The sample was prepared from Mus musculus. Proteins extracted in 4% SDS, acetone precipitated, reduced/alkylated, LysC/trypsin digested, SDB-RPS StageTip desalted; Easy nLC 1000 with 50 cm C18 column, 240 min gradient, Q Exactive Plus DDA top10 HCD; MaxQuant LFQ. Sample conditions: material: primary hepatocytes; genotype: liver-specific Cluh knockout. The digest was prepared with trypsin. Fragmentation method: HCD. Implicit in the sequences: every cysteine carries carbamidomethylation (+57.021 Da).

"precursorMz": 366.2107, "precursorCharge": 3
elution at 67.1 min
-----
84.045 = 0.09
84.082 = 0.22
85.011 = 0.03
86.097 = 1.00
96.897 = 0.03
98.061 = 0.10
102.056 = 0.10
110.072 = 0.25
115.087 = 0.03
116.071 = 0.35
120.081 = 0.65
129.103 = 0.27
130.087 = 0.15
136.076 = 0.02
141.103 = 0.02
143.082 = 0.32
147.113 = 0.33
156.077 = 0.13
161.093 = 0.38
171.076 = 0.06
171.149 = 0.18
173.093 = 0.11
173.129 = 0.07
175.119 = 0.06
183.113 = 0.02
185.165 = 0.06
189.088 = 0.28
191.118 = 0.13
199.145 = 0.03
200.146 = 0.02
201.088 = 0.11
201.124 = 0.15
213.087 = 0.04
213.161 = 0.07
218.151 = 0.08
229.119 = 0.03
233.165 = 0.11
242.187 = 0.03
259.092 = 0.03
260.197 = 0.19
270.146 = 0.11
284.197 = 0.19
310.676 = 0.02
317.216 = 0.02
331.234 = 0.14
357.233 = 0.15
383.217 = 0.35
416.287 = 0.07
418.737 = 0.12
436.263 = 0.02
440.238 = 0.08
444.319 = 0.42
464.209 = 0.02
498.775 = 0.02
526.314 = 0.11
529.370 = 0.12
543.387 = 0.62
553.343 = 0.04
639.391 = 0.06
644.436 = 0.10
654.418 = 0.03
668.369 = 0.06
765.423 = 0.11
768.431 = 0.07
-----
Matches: {"IFAPN[Deamidated]HVVAK": "99%"}
Elemental formula: C52H81N13O13
Calculated monoisotopic mass: 1095.6077 Da
Precursor mass error: +2.4 ppm
Matched intensity: 43%
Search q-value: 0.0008
Protein match: Large ribosomal subunit protein eL20 (Rpl18a, P62717)
Residues: 32-41
Neutral mass: 1095.610 Da
Fragment ions: 84.08: imm(K-NH3) | 86.10: imm(L/I) | 110.07: imm(H) | 120.08: imm(F) | 129.10: y1-H2O | 130.09: y1-NH3 | 147.11: y1 | 201.12: y2-NH3 | 218.15: y2 | 233.17: a2 | 317.22: y3 | 383.22: y7++ | 416.29: y4 | 418.74: y8++ | 440.24: b8++ | 553.34: y5 | 668.37: y6 | 765.42: y7